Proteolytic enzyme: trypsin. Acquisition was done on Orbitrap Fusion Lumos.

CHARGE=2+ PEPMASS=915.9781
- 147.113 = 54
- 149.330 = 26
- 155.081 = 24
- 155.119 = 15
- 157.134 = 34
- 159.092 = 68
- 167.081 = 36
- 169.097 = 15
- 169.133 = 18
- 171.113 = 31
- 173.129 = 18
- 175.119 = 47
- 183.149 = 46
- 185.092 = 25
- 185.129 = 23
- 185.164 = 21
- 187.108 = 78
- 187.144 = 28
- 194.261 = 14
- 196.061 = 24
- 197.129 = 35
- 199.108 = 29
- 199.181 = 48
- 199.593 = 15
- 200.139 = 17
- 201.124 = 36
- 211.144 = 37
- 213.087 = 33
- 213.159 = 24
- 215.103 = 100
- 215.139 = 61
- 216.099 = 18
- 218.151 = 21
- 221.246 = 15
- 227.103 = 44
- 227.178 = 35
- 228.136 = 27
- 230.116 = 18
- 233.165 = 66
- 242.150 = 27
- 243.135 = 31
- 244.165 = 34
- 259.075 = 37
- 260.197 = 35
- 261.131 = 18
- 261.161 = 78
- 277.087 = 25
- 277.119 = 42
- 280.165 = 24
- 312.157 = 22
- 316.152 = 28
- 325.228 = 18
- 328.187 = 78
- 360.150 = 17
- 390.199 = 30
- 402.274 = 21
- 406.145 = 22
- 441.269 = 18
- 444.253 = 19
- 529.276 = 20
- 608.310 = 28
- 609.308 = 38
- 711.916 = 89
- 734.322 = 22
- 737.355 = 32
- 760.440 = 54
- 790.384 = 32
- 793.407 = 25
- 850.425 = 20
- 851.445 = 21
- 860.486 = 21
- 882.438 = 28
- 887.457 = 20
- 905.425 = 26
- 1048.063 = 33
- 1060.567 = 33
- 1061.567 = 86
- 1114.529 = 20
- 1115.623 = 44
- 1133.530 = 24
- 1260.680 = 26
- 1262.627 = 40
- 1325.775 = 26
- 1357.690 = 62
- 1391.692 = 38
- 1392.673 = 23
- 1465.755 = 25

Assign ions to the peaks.
147.113 (y1 +K), 218.151 (y2 +A), 390.199 (y4 +GN[+0.9840]), 608.310 (y6 +AF), 737.355 (y7 +E), 850.425 (y8 +L), 1060.567 (y10 +PL), 215.103 (b2 +DV), 328.187 (b3 +I), 441.269 (b4 +L), 200.139 (y2-H2O), 201.124 (y2-NH3), 316.152 (y3-NH3), 187.108 (a2)

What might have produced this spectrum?
DVILESNPLLEAFGN[+0.9840]AK
Reliability: secure

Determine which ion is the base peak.
Ion: b2. m/z: 215.103. Corresponds to the first 2 residues (DV), charge 1+.

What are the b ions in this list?
b2, b3 and b4.